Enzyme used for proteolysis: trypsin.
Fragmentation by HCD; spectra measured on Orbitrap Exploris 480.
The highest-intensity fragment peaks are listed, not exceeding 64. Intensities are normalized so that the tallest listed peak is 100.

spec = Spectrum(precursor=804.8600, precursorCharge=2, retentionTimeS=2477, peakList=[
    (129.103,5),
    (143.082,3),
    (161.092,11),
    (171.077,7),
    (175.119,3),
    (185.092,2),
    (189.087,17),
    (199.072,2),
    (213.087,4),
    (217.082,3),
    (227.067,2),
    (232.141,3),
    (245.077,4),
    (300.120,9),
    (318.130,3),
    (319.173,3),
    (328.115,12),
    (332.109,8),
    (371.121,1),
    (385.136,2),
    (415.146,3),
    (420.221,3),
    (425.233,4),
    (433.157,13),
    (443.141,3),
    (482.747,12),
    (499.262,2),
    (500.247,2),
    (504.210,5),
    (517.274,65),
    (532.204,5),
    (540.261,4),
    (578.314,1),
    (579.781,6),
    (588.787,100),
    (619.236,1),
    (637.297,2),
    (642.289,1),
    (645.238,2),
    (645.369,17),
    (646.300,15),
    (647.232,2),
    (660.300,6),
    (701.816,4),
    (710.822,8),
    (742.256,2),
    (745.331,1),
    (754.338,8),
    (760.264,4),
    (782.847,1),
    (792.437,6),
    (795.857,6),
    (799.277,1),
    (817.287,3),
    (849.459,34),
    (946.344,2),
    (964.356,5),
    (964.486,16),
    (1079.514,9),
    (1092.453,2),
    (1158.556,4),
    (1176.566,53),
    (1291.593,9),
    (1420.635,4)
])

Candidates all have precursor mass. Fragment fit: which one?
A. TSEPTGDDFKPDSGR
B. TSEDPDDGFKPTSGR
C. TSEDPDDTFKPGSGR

Candidate B: TSEDPDDGFKPTSGR. Ion matches (b and y): 10 for A, 28 for B and 21 for C.

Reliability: firm, 99%
Annotated peaks: 588.787 is y11(2+); 517.274 is y5; 1176.566 is y11; 849.459 is y8; 189.087 is b2; 645.369 is y6; 964.486 is y9; 646.300 is y12(2+); 433.157 is b4; 482.747 is y9(2+); 328.115 is internal DPD; 161.092 is a2; 1079.514 is y10; 1291.593 is y12; 300.120 is b3-18; 754.338 is y14(2+); 710.822 is y13(2+); 332.109 is internal SED; 171.077 is b2-18; 795.857 is prec-18(2+); 792.437 is y7; 660.300 is internal PDDGFK; 579.781 is y11-18(2+); 964.356 is b9; 532.204 is internal PDDGF; 540.261 is y10(2+); 760.264 is b7; 1158.556 is y11-18; 1420.635 is y13; 425.233 is y8(2+); 213.087 is internal DP; 701.816 is y13-18(2+); 245.077 is internal ED; 420.221 is y4; 415.146 is b4-18; 443.141 is internal DPDD; 319.173 is y3; 217.082 is internal SE; 175.119 is y1; 318.130 is b3; 817.287 is b8; 232.141 is y2; 385.136 is internal PDDG; 946.344 is b9-18; 199.072 is internal SE-18; 500.247 is y5-17; 227.067 is internal ED-18; 645.238 is b6; 499.262 is y5-18; 742.256 is b7-18; 637.297 is y12-18(2+); 185.092 is internal DP-28; 1092.453 is b10; 745.331 is y14-18(2+); 799.277 is b8-18